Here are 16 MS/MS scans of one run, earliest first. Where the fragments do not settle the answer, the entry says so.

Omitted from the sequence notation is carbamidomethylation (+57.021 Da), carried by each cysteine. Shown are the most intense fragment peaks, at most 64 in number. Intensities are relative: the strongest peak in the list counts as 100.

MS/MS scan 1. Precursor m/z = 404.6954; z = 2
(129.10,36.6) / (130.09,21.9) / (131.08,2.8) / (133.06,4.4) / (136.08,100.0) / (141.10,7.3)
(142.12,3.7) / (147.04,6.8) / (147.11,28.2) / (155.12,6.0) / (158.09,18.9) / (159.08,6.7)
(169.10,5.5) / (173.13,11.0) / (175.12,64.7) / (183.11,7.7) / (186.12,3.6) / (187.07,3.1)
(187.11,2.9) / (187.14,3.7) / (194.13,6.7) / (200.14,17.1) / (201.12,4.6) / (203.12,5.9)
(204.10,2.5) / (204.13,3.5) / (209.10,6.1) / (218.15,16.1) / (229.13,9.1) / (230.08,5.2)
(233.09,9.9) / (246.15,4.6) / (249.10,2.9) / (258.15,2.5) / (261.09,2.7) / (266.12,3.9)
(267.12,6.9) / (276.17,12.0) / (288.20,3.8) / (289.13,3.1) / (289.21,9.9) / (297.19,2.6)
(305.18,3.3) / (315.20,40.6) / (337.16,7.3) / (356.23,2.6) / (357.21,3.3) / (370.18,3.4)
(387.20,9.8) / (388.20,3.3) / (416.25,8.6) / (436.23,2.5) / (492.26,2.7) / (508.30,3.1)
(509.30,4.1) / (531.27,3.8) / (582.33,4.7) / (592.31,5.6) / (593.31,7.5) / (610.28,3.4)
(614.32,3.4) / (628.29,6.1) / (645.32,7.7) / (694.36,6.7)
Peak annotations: 129.10 = y1-H2O; 130.09 = y1-NH3; 136.08 = immonium Y; 147.11 = y1; 200.14 = y2-H2O; 201.12 = y2-NH3; 218.15 = y2; 261.09 = b2-NH3; 297.19 = y3-H2O; 315.20 = y3; 416.25 = y4; 531.27 = y5; 628.29 = y6-NH3; 645.32 = y6
Match: YNDTPAK, probability 99%
Share of listed intensity explained: 47%; Stretches of unproven order: none

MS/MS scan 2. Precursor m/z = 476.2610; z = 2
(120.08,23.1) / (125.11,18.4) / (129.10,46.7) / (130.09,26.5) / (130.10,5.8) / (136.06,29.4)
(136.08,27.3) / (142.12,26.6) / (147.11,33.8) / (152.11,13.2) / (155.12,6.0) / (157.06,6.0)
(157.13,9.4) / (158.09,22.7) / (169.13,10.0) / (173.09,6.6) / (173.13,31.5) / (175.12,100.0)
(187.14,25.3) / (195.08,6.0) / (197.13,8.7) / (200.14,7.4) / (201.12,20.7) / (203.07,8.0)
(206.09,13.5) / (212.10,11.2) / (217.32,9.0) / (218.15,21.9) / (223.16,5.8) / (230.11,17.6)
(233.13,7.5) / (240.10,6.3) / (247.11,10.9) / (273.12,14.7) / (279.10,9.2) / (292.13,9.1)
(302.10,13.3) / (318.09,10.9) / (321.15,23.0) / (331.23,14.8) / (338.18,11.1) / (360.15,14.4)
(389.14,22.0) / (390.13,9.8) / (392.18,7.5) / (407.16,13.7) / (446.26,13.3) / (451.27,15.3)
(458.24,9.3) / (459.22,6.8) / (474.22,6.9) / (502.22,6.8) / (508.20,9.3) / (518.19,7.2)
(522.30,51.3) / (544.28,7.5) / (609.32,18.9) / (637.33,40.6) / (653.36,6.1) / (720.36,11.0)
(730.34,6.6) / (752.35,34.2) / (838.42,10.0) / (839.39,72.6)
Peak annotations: 129.10 = y1-H2O; 130.09 = y1-NH3; 136.08 = immonium Y; 147.11 = y1; 187.14 = a2; 197.13 = b2-H2O; 200.14 = y2-H2O; 201.12 = y2-NH3; 218.15 = y2; 331.23 = y3; 392.18 = internal YDL; 407.16 = internal QYD; 446.26 = y4; 508.20 = internal TQYD; 609.32 = y5; 720.36 = y6-NH3
Match: LTQYDLAK, probability 99%
Share of listed intensity explained: 27%; Stretches of unproven order: L1-Q3
Probably co-isolated: LSDDAIYR/2 at m/z 476.74, with 175.12 = y1; 338.18 = y2; 451.27 = y3; 522.30 = y4; 637.33 = y5; 752.35 = y6; 839.39 = y7

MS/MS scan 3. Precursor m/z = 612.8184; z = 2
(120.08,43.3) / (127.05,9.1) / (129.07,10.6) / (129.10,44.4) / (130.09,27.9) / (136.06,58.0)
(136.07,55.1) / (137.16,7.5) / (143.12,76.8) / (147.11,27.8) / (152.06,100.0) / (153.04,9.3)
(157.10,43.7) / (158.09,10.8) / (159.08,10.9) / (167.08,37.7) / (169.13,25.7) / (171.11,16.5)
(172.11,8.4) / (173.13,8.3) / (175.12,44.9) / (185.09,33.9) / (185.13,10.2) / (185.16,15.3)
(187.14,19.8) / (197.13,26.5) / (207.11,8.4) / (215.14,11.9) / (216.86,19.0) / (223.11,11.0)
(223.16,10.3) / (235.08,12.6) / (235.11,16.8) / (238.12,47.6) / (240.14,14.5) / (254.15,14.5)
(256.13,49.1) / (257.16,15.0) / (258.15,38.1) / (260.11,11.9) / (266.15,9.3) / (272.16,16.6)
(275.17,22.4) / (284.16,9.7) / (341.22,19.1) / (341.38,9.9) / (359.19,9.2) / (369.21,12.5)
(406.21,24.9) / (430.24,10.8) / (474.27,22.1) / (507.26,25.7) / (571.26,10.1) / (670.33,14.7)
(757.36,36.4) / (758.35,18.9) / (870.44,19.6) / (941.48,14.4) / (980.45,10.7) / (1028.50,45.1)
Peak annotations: 129.10 = y1-H2O; 130.09 = y1-NH3; 136.07 = immonium Y; 147.11 = y1; 169.13 = a2; 197.13 = b2; 238.12 = internal PSA-H2O; 254.15 = internal SAL-H2O; 256.13 = internal PSA; 257.16 = y2-H2O; 258.15 = y2-NH3; 266.15 = b3-H2O; 272.16 = internal SAL; 275.17 = y2; 284.16 = b3; 359.19 = internal SALS; 369.21 = internal PSAL; 406.21 = y3; 507.26 = y4; 670.33 = y5; 757.36 = y6; 870.44 = y7; 941.48 = y8; 1028.50 = y9
Match: VPSALSYTMQK, probability 99%
Share of listed intensity explained: 44%; Stretches of unproven order: V1-P2

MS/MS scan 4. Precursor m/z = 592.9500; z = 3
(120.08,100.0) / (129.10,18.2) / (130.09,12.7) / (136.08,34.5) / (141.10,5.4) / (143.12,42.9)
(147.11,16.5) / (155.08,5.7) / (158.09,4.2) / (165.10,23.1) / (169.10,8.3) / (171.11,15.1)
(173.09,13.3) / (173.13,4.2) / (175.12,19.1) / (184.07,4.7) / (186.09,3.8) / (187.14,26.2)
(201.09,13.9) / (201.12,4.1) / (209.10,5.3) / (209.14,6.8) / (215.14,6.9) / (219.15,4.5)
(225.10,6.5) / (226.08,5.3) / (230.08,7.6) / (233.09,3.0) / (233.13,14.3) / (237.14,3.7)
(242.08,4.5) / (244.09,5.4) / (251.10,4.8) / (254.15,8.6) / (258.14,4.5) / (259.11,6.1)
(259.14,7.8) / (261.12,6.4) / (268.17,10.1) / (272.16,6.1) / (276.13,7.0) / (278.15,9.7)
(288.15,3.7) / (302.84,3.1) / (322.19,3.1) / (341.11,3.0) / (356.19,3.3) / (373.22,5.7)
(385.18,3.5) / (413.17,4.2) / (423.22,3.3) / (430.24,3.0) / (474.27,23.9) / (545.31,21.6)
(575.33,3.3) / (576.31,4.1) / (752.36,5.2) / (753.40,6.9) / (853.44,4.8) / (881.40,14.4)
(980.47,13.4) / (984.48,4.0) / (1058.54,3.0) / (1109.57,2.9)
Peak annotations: 120.08 = immonium F; 129.10 = y1-H2O; 130.09 = y1-NH3; 136.08 = immonium Y; 147.11 = y1; 259.11 = b2-NH3; 261.12 = y2-NH3; 268.17 = internal PAV; 276.13 = b2; 278.15 = y2; 322.19 = internal IAH; 545.31 = y5; 753.40 = y7; 1109.57 = y10
Match: FQNDYNEIAHPAVMK, probability 90%
Share of listed intensity explained: 39%; Stretches of unproven order: F1-Q2, N3-Y5, N6-I8, A9-H10, P11-V13
Probably co-isolated: GITISTSHVEYDTPTR/3 at m/z 592.96, with 171.11 = b2; 175.12 = y1; 272.16 = b3; 373.22 = y3; 752.36 = y6; 881.40 = y7; 980.47 = y8

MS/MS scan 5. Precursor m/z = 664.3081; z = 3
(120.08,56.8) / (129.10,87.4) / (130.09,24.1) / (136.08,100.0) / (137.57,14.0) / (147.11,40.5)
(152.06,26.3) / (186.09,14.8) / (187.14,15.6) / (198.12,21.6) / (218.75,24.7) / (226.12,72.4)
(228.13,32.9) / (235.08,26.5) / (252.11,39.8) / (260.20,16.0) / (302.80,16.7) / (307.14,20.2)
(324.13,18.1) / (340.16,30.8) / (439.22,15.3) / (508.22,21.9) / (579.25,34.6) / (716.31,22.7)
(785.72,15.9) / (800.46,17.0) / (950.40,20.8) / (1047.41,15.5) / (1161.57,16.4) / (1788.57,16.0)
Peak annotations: 120.08 = immonium F; 129.10 = y1-H2O; 130.09 = y1-NH3; 147.11 = y1; 307.14 = y2; 340.16 = internal PQN; 439.22 = internal PQNV; 508.22 = y4; 579.25 = y5; 716.31 = y6; 950.40 = y8; 1047.41 = y9-H2O
Match: AGLPQNVM[+15.9949]VDFSHANSCK, probability 90%
Share of listed intensity explained: 44%; Stretches of unproven order: A1-D10, F11-S12, N15-S16

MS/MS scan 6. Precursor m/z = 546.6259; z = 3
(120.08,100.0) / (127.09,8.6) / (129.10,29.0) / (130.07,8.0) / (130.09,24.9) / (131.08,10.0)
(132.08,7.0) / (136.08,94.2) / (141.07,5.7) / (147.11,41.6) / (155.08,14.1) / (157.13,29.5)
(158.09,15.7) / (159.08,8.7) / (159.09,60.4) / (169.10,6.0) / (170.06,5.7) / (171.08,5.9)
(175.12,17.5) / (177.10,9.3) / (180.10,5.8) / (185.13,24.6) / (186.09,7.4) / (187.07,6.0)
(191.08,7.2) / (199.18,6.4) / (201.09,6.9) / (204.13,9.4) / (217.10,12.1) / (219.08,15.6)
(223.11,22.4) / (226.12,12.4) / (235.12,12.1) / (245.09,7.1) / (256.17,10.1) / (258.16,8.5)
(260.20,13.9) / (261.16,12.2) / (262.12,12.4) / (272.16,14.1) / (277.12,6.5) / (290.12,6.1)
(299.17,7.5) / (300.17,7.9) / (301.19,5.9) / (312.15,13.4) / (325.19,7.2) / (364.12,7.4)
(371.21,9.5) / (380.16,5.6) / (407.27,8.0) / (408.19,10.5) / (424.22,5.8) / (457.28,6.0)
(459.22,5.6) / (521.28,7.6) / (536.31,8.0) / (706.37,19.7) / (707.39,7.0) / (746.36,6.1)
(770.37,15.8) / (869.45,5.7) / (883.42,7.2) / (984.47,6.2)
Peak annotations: 129.10 = y1-H2O; 130.09 = y1-NH3; 147.11 = y1; 157.13 = a2; 159.09 = immonium W; 185.13 = b2; 256.17 = b3; 260.20 = y2; 371.21 = internal ALW; 883.42 = y7; 984.47 = y8
Match: IAALWVTHDQNEIK, probability 99%
Share of listed intensity explained: 28%; Stretches of unproven order: I1-A2, L4-V6, H8-E12

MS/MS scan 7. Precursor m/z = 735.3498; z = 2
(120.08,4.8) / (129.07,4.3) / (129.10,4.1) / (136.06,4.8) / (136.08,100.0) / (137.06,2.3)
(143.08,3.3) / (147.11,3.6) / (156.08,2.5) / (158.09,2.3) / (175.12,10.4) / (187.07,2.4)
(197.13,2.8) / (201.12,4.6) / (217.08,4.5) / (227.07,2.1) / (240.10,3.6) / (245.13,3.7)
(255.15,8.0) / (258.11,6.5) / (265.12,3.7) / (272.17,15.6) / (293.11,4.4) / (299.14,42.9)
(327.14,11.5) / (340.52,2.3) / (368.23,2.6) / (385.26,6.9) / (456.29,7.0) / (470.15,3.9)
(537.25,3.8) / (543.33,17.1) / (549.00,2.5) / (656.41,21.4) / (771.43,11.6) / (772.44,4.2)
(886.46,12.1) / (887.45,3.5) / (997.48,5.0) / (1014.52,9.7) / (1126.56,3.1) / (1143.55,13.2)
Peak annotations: 136.08 = immonium Y; 158.09 = y1-NH3; 175.12 = y1; 201.12 = internal LS; 240.10 = internal EQ-H2O; 255.15 = y2-NH3; 258.11 = internal EQ; 265.12 = internal YE-CO; 272.17 = y2; 293.11 = internal YE; 299.14 = a2; 327.14 = b2; 368.23 = y3-NH3; 385.26 = y3; 456.29 = y4; 543.33 = y5; 656.41 = y6; 771.43 = y7; 886.46 = y8; 1014.52 = y9
Match: YYEQDDLSALPR, probability 99%
Share of listed intensity explained: 78%; Stretches of unproven order: none

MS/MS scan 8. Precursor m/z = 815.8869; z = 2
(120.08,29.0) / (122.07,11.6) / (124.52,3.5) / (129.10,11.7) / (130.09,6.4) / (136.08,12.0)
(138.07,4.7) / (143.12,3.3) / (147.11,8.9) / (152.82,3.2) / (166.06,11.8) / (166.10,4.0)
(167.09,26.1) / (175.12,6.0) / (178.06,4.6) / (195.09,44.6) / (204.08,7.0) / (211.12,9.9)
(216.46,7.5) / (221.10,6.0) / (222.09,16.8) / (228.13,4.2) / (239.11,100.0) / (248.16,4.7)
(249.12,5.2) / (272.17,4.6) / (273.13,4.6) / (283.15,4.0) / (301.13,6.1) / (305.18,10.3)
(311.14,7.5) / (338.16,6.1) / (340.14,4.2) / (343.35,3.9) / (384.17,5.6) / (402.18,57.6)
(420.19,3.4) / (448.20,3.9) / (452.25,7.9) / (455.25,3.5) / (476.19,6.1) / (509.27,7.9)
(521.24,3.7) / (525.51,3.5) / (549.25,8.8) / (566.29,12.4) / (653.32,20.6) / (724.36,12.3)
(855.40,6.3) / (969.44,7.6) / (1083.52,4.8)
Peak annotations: 120.08 = immonium F; 129.10 = y1-H2O; 130.09 = y1-NH3; 136.08 = immonium Y; 147.11 = y1; 211.12 = a2; 221.10 = b2-H2O; 228.13 = internal IN; 239.11 = b2; 248.16 = y2; 273.13 = internal HY-CO; 301.13 = internal HY; 305.18 = y3; 311.14 = internal YF; 384.17 = b3-H2O; 402.18 = b3; 448.20 = internal HYF; 452.25 = y4; 509.27 = y5; 549.25 = b4; 566.29 = y6; 653.32 = y7; 724.36 = y8; 855.40 = y9; 969.44 = y10
Match: THYFINMASGGFGTK, probability 99%
Share of listed intensity explained: 64%; Stretches of unproven order: T1-H2

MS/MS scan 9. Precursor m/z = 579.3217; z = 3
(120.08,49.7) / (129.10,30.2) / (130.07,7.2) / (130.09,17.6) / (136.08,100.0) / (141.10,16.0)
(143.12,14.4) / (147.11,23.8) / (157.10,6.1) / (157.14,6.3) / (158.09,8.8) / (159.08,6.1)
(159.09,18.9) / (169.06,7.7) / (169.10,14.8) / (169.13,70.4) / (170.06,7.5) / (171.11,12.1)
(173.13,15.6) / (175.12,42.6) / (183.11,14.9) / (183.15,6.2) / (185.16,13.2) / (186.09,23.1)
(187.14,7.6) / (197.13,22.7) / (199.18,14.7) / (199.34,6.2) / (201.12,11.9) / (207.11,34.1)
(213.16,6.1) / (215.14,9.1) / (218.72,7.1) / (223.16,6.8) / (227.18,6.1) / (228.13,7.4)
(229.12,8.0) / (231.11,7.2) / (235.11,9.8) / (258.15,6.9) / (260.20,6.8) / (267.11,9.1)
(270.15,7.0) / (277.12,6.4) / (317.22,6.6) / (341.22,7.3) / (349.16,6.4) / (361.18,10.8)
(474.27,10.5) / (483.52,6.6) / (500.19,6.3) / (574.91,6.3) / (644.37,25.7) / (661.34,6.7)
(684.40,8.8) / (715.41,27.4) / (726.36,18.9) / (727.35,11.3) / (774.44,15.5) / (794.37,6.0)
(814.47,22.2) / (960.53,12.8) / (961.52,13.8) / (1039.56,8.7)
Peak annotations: 158.09 = y1-NH3; 175.12 = y1; 199.18 = a2; 227.18 = b2; 228.13 = internal VAG; 341.22 = b3; 361.18 = y3; 474.27 = y4; 644.37 = y6; 715.41 = y7; 726.36 = b6; 814.47 = y8
Match: ILNHTM[+15.9949]PVVAGLLGER, probability 99%
Share of listed intensity explained: 21%; Stretches of unproven order: H4-M6, P7-V8, G11-L12, G14-E15

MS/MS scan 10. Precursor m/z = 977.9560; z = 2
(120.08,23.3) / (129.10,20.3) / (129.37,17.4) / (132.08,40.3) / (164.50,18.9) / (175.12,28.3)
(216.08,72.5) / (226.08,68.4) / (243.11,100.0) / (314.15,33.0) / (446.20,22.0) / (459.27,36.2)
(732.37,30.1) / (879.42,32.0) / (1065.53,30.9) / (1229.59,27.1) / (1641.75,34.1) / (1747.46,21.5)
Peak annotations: 120.08 = immonium F; 175.12 = y1; 226.08 = b2-NH3; 243.11 = b2; 314.15 = b3; 459.27 = y4; 732.37 = y7; 879.42 = y8; 1065.53 = y9; 1641.75 = y14
Match: NQAPSTQYWFGTDNLGR, probability 90%
Share of listed intensity explained: 63%; Stretches of unproven order: N1-Q2, P4-Y8, G11-D13, N14-G16

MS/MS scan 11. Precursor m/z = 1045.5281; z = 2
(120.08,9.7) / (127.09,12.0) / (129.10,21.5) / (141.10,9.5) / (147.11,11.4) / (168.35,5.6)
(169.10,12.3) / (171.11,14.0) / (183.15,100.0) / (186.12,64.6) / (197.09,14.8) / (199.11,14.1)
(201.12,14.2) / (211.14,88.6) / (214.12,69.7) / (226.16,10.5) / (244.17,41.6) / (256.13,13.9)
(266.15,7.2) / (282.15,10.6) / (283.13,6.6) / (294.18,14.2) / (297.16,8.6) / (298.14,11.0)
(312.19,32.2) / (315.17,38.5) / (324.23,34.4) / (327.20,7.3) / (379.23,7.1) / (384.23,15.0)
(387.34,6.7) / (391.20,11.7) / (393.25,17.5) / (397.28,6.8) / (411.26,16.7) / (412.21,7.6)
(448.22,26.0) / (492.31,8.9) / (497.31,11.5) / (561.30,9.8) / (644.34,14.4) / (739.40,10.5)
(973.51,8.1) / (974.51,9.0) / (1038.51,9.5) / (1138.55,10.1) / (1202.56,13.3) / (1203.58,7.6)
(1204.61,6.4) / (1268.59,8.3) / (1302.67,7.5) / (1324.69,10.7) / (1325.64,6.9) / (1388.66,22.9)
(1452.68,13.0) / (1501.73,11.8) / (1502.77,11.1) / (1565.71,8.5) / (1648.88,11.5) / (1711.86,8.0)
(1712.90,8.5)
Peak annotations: 129.10 = y1-H2O; 147.11 = y1; 186.12 = a2; 197.09 = b2-NH3; 214.12 = b2; 226.16 = y2-H2O; 244.17 = y2; 294.18 = internal TPI-H2O; 297.16 = b3-H2O; 298.14 = b3-NH3; 312.19 = internal TPI; 315.17 = b3; 324.23 = internal PIL; 327.20 = y3-CH4SO; 384.23 = a4; 391.20 = y3; 411.26 = internal VTPI; 412.21 = b4; 448.22 = y4; 497.31 = y5-CH4SO; 561.30 = y5; 644.34 = y6-CH4SO; 973.51 = y9-CH4SO; 974.51 = y9-CH4SO 13C; 1452.68 = y13
Match: NVTPILSVNDSELM[+15.9949]IGM[+15.9949]PK, probability 99%
Share of listed intensity explained: 49%; Stretches of unproven order: N1-V2, S7-M14

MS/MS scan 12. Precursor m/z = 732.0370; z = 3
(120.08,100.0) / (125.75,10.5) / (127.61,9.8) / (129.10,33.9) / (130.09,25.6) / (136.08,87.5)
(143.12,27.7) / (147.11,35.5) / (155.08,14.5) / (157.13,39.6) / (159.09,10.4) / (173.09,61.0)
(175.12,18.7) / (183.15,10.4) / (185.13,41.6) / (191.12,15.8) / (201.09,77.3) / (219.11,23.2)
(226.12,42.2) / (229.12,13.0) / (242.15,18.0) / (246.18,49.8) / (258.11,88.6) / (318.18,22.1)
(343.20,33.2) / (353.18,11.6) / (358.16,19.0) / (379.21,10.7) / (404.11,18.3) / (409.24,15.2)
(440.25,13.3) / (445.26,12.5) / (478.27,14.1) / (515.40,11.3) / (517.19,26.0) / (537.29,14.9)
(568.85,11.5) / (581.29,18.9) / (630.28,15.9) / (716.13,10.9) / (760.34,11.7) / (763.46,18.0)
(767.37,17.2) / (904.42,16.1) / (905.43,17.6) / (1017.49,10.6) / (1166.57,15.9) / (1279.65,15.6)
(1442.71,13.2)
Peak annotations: 120.08 = immonium F; 129.10 = y1-H2O; 130.09 = y1-NH3; 136.08 = immonium Y; 147.11 = y1; 159.09 = immonium W; 173.09 = a2; 191.12 = internal FA-CO; 201.09 = b2; 219.11 = internal FA; 226.12 = internal PQ; 242.15 = internal QL; 246.18 = y2; 258.11 = b3; 318.18 = internal GLF; 343.20 = y3-H2O; 353.18 = b4-H2O; 440.25 = internal PQLT; 581.29 = y5; 767.37 = y6; 904.42 = y7; 905.43 = y7 13C
Match: AEGLFAYPQLTVHWYGDVK, probability 90%
Share of listed intensity explained: 64%; Stretches of unproven order: A1-E2, L4-V12, Y15-D17

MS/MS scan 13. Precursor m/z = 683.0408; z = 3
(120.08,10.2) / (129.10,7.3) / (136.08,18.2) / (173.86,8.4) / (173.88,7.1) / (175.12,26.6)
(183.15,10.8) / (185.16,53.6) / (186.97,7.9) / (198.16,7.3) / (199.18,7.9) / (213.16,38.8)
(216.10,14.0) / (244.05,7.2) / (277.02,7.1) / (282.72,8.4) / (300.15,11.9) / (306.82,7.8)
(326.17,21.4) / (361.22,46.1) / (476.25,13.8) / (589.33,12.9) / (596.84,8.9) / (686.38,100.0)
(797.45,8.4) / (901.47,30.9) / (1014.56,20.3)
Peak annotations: 136.08 = immonium Y; 175.12 = y1; 185.16 = a2; 213.16 = b2; 216.10 = internal SQ; 326.17 = internal PLD; 361.22 = y3; 476.25 = y4; 589.33 = y5; 686.38 = y6; 901.47 = y8; 1014.56 = y9
Match: IVIADYSSAILSQPLDVSR, probability 90%
Share of listed intensity explained: 76%; Stretches of unproven order: I1-V2, I3-I10, S12-Q13, V17-S18

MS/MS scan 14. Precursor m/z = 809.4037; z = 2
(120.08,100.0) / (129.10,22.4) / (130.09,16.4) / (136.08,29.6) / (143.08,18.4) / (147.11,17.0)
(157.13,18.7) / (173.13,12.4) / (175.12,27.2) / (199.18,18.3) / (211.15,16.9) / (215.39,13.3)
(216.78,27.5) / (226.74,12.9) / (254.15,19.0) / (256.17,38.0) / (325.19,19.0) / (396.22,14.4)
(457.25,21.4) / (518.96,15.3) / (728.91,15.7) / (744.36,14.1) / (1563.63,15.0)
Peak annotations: 120.08 = immonium F; 129.10 = y1-H2O; 130.09 = y1-NH3; 136.08 = immonium Y; 143.08 = b2; 147.11 = y1; 256.17 = b3; 396.22 = b5-H2O; 457.25 = y3
Match: AAIASIM[+15.9949]DMLQYFK, probability 45%; else AAIASIMDM[+15.9949]LQYFK, probability 40%
Too few site-determining ions to place the modification firmly.

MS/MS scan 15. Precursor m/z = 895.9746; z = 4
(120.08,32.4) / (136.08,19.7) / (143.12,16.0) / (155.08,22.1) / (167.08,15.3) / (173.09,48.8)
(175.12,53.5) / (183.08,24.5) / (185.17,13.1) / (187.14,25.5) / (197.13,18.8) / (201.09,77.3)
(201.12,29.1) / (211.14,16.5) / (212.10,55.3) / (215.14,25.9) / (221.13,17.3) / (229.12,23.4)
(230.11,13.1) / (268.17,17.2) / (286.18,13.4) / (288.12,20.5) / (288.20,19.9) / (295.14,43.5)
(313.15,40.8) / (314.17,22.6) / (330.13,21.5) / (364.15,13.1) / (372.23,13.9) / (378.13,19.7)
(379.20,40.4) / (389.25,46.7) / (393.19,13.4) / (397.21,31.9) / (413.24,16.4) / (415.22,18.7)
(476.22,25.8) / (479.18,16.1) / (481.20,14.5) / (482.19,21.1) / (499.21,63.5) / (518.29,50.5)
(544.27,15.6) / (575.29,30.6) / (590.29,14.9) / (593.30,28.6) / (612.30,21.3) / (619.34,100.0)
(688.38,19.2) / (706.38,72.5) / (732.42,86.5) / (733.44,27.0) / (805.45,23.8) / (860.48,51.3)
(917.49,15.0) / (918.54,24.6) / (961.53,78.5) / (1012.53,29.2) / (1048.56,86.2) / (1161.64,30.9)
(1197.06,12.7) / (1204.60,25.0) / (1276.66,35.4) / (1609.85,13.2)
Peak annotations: 120.08 = immonium F; 173.09 = a2; 175.12 = y1; 183.08 = b2-H2O; 187.14 = internal LT-CO; 197.13 = internal VP; 201.09 = b2; 201.12 = internal TV; 211.14 = internal LP; 212.10 = internal PN; 215.14 = internal LT; 229.12 = internal DL; 230.11 = internal TQ; 268.17 = internal VPA; 286.18 = a3; 288.12 = internal TAD; 288.20 = y2; 295.14 = internal PNT-H2O; 313.15 = internal PNT; 314.17 = b3; 330.13 = internal DDV; 378.13 = internal FDD; 389.25 = y3; 393.19 = internal PAHS; 397.21 = b4-H2O; 415.22 = b4; 479.18 = internal TFDD; 499.21 = internal PNTAD; 518.29 = y4; 544.27 = b5-H2O; 593.30 = internal PAHSTV; 612.30 = internal PNTADL; 619.34 = y5; 732.42 = y6; 860.48 = y7; 961.53 = y8; 1048.56 = y9
Match: EALTFDDVLLVPAHSTVLPNTADLSTQLTETIR, probability 90%
Share of listed intensity explained: 69%; Stretches of unproven order: E1-A2, F5-L24

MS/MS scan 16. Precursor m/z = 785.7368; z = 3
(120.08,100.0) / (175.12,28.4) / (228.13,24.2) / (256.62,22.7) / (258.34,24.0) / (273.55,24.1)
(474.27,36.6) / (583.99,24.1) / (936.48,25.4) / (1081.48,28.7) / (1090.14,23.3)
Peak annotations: 120.08 = immonium F; 175.12 = y1; 228.13 = b2; 474.27 = y4; 936.48 = y8
Match: LNLLNQLDNFSFSFIDLADR, probability 60%

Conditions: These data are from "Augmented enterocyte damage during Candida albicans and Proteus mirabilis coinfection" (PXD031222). Organisms in this study: Candida albicans and Proteus mirabilis HI4320. Sample details: strain: HI4320; medium: KBM cell culture medium; treatment: none (unconditioned medium); time: 5 h. Protein cleavage by trypsin. Recorded on Q Exactive HF.